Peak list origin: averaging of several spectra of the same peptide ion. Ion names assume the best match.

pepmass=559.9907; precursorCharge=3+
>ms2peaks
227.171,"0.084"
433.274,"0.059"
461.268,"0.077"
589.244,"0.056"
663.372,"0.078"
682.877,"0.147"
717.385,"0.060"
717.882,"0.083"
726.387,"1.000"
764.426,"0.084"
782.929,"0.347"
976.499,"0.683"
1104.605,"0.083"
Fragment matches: [(227.17, "b2"), (433.27, "a4"), (461.27, "b4"), (663.37, "y6"), (682.88, "y12(2+)"), (717.39, "y13-H2O(2+)"), (717.88, "y13-NH3(2+)"), (726.39, "y13(2+)"), (764.43, "y7"), (782.93, "y14(2+)"), (976.50, "y9"), (1104.61, "y10")]
Best candidate: LLSFLKPDTFQGAIK
Confidence: 0.99
Formula: C80H128N18O21
Calculated mass: 1676.9501 Da
Explained intensity: 98%
Backbone bonds with an ion: 8 of 14

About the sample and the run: Taxon: Zea mays. These are CID spectra.